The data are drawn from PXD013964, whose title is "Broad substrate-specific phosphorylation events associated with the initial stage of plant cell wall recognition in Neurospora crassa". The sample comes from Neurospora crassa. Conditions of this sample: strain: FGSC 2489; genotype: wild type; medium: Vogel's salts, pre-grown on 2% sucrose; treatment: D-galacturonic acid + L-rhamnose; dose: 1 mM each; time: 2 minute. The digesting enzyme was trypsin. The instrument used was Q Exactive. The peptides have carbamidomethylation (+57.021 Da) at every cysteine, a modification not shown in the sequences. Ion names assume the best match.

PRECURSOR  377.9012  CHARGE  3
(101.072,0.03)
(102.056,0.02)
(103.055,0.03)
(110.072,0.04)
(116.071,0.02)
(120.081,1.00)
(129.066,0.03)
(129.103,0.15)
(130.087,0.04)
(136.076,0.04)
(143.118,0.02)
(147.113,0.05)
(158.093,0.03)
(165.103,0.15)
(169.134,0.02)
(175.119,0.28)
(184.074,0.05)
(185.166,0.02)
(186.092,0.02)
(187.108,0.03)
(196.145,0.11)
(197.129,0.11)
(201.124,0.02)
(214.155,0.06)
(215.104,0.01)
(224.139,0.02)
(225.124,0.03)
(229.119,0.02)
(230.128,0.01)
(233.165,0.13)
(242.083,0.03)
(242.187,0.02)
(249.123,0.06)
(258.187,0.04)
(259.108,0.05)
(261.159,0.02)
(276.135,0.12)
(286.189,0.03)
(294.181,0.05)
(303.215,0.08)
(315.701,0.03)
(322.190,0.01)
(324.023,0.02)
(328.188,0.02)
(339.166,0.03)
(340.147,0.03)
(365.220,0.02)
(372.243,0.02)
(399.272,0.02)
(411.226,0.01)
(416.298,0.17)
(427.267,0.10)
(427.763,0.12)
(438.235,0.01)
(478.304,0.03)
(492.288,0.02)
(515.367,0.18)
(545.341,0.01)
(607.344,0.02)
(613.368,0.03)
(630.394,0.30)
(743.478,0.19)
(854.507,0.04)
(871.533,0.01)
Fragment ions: y_1 175.12; y_2 303.22; y_3 416.30; y_4 515.37; y_4(2+) 258.19; y_5 630.39; y_5(2+) 315.70; y_6 743.48; y_6(2+) 372.24; y_7 871.53; b_2 261.16; y_1-NH3 158.09; y_2-NH3 286.19; y_3-NH3 399.27; y_5-NH3 613.37; y_7-NH3 854.51; y_7-H2O(2+) 427.27; y_7-NH3(2+) 427.76; a_2 233.17; internal DV-CO 187.11; internal ID-CO 201.12; internal DV 215.10; internal ID 229.12; internal LK 242.19; internal FQ 276.14; internal IDV 328.19; Q immonium 101.07; F immonium 120.08
Rank 1: LFQIDVLKR
Conf.: very high, 99%
Mods: none
Formula: C53H90N14O13
Cleavages seen: 7 of 8
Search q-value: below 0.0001
Source protein: Uncharacterized protein (NCU07806, Q7S1C2)
Residues: 153-161
Residues the ladder does not order: L1-F2